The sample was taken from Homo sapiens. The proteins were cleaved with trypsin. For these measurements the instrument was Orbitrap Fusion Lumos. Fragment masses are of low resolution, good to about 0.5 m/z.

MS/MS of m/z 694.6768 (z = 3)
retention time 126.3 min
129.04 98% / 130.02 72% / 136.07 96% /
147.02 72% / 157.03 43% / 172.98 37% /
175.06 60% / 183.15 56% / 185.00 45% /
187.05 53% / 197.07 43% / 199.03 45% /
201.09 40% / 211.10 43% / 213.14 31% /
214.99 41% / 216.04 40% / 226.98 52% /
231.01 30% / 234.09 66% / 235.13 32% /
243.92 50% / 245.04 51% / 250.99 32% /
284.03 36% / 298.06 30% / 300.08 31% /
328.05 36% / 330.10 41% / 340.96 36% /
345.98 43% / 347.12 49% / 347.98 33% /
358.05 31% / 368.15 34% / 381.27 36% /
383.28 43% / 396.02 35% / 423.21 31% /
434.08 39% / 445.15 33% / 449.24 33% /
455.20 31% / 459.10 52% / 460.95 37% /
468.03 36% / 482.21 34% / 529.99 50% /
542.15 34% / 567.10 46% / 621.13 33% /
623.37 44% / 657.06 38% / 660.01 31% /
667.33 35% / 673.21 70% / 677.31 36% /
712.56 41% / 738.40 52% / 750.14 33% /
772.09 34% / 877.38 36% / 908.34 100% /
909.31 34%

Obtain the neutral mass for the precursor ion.
First m/z − 1.00728, then × 3: 2081.009 Da.

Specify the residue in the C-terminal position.
Lysine, written K.

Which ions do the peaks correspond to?
147.02,y1 +K
234.09,y2 +S
347.12,y3 +L
231.01,y4^2+ +L
623.37,y5 +Y
738.40,y6 +D
908.34,y8 +GL
214.99,b2 +LT
459.10,b4 +ED
673.21,b6 +VD
129.04,y1-H2O
298.06,y8-NH3^3+
187.05,a2
136.07,imm Y
909.31,y8 iso1

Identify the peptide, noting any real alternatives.
LTEDVDVSDEAGLDYLLSK
How sure: 0.99

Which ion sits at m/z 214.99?
m/z 214.99 represents b2, namely the first 2 residues (LT), charge 1+.

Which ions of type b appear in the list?
b2, b4 and b6.

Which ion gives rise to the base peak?
The annotation at m/z 908.34 is y8, which stands for the last 8 residues (GLDYLLSK), charge 1+.

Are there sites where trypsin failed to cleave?
Zero.